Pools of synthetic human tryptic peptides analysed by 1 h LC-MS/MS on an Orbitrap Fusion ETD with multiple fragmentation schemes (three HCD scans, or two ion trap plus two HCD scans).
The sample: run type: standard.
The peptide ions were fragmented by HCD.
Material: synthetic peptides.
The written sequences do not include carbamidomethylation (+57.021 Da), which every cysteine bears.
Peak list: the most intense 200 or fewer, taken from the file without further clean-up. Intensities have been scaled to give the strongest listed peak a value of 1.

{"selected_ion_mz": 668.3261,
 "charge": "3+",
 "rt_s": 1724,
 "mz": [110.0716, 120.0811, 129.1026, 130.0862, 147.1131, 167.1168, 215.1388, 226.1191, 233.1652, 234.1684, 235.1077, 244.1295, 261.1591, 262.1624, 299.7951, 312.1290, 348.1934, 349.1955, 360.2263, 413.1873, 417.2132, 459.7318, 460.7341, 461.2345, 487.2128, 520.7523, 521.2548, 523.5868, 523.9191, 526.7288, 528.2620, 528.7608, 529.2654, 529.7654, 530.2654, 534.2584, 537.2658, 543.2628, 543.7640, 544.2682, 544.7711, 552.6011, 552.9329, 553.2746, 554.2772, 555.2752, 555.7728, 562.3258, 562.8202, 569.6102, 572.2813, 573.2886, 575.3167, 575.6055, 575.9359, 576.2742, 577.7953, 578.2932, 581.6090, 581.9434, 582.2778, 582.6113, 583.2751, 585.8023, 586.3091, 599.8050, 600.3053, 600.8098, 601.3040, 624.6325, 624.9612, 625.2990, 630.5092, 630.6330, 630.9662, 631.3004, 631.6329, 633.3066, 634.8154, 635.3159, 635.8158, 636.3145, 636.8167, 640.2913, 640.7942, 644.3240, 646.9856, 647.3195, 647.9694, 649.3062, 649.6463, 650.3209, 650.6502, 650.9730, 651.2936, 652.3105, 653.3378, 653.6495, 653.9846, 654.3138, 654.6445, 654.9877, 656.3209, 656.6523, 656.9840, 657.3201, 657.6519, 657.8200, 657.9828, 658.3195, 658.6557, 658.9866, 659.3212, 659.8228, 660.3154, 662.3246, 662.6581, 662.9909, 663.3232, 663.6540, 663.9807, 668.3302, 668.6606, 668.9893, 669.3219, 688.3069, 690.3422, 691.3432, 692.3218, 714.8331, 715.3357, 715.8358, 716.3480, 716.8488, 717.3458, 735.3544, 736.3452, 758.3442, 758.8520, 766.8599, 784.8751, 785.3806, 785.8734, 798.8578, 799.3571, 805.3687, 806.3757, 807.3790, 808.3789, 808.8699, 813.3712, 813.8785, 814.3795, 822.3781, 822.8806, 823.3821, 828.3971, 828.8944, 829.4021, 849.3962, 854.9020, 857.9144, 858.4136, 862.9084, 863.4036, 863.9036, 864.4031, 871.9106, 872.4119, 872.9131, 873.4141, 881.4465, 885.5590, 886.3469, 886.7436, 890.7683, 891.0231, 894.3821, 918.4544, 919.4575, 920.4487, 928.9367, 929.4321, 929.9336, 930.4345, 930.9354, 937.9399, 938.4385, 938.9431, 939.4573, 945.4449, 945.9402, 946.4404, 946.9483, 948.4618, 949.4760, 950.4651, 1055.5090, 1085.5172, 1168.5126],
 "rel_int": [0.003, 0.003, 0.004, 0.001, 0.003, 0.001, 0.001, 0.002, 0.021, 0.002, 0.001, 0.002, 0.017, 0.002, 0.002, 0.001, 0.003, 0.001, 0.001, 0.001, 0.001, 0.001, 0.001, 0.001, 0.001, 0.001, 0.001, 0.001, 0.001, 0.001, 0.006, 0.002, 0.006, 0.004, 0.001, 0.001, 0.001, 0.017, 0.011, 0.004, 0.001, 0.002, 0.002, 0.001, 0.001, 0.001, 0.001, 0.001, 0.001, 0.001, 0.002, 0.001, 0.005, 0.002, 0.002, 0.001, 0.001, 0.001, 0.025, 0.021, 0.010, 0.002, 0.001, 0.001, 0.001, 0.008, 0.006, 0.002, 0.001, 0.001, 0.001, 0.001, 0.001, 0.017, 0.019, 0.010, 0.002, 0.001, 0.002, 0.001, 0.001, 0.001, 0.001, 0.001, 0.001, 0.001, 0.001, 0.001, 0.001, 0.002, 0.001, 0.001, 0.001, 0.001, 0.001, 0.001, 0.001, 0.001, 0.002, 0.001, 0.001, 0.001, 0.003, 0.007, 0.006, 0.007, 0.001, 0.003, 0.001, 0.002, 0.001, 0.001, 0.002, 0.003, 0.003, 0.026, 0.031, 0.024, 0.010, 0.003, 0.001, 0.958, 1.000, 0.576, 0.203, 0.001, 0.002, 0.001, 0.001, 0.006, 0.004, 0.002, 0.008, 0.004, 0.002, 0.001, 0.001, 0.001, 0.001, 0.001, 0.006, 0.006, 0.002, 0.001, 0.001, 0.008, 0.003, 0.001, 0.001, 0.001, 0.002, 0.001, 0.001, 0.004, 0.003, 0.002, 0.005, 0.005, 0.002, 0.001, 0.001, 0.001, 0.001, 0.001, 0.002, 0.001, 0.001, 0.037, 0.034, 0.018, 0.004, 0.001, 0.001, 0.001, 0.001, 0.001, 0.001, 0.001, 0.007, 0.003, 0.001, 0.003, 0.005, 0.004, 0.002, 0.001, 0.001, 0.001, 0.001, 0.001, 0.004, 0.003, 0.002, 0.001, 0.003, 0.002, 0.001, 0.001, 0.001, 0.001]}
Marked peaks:
147.1131  y1+
360.2263  y3+
575.3167  y5+
690.3422  y6+
805.3687  y7+
918.4544  y8+
459.7318  y8++
1055.5090  y9+
528.2620  y9++
577.7953  y10++
634.8154  y11++
716.3480  y12++
784.8751  y13++
828.3971  y14++
552.6011  y14+++
581.6090  y15+++
945.4449  y16++
630.6330  y16+++
261.1591  b2+
348.1934  b3+
572.2813  b5+
735.3544  b6+
849.3962  b7+
948.4618  b8+
1085.5172  b9+
543.2628  b9++
599.8050  b10++
714.8331  b12++
758.3442  b13++
822.3781  b14++
871.9106  b15++
928.9367  b16++
129.1026  y1-H2O+
130.0862  y1-NH3+
244.1295  y2-NH3+
417.2132  b4-H2O+
534.2584  b9-H2O++
813.3712  b14-H2O++
862.9084  b15-H2O++
863.4036  b15-NH3++
233.1652  a2+
662.3246  parent-H2O+++
668.3302  parent+++
235.1077  int FS
312.1290  int SSH
110.0716  imm(H)
120.0811  imm(F)
234.1684  a2+ M+1
262.1624  b2+ M+1
349.1955  b3+ M+1
528.7608  y9++ M+1
543.7640  b9++ M+1
544.2682  b9++ M+2
544.7711  b9++ M+3
552.9329  y14+++ M+1
573.2886  b5+ M+1
578.2932  y10++ M+1
581.9434  y15+++ M+1
582.2778  y15+++ M+2
582.6113  y15+++ M+3
600.3053  b10++ M+1
600.8098  b10++ M+2
630.9662  y16+++ M+1
631.3004  y16+++ M+2
631.6329  y16+++ M+3
635.3159  y11++ M+1
635.8158  y11++ M+2
636.3145  y11++ M+3
662.6581  parent-H2O+++ M+1
662.9909  parent-H2O+++ M+2
663.3232  parent-H2O+++ M+3
668.6606  parent+++ M+1
668.9893  parent+++ M+2
669.3219  parent+++ M+3
691.3432  y6+ M+1
715.3357  b12++ M+1
715.8358  b12++ M+2
716.8488  y12++ M+1
717.3458  y12++ M+2
758.8520  b13++ M+1
785.3806  y13++ M+1
806.3757  y7+ M+1
807.3790  y7+ M+2
813.8785  b14-H2O++ M+1
814.3795  b14-H2O++ M+2
822.8806  b14++ M+1
823.3821  b14++ M+2
828.8944  y14++ M+1
829.4021  y14++ M+2
863.9036  b15-NH3++ M+1
864.4031  b15-NH3++ M+2
872.4119  b15++ M+1
872.9131  b15++ M+2
873.4141  b15++ M+3
919.4575  y8+ M+1
929.4321  b16++ M+1
929.9336  b16++ M+2
930.4345  b16++ M+3
945.9402  y16++ M+1
946.4404  y16++ M+2
946.9483  y16++ M+3
Proposed peptide: LFSSHYNVHIDDSQVNK
Assignment confidence: high
Mods: none
Elemental formula: C88H131N25O29
Error: +1.0 ppm
Intensity explained: 97%
Residues whose order the peaks leave open: none